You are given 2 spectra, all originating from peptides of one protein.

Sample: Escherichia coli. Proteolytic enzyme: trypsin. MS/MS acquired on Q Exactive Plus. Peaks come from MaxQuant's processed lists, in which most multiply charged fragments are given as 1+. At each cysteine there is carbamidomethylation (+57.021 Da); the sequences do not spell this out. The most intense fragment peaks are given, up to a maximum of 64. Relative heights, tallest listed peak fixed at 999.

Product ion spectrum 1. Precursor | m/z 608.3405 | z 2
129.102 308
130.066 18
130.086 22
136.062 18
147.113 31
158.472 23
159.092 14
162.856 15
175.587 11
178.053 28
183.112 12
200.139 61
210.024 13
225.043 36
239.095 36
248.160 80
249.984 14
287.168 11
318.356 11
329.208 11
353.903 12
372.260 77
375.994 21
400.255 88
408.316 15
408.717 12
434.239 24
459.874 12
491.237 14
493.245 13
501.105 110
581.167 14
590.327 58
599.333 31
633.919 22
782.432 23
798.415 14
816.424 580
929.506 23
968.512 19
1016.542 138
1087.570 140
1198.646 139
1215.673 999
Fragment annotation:
147.113 → y1
248.160 → y2
434.239 → y3
590.327 → y5
816.424 → y7
408.717 → y7^2+
929.506 → y8
1016.542 → y9
1087.570 → y10
200.139 → b2
287.168 → b3
400.255 → b4
782.432 → b8
968.512 → b9
129.102 → y1-H2O
130.086 → y1-NH3
798.415 → y7-H2O
183.112 → b2-NH3
372.260 → a4
599.333 → precursor-H2O^2+
1215.673 → precursor
159.092 → imm(W)
Candidate peptides: {"KASIPEGVWTK": "99%"}

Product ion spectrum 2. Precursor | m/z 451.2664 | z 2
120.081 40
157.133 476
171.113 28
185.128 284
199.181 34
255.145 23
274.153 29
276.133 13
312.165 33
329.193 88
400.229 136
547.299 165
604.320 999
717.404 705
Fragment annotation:
329.193 → y3
400.229 → y4
547.299 → y5
274.153 → y5^2+
604.320 → y6
717.404 → y7
185.128 → b2
255.145 → y2-NH3
312.165 → y3-NH3
157.133 → a2
171.113 → internal IG
276.133 → internal GFA
120.081 → imm(F)
Candidate peptides: {"ALIGFAGPR": "99%"}

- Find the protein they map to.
  Acetyl-coenzyme A carboxylase carboxyl transferase subunit beta (accD, P0A9Q6).

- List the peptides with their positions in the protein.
  KASIPEGVWTK (16-26), ALIGFAGPR (223-231).

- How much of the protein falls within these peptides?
  20 of 304 residues; coverage 7%.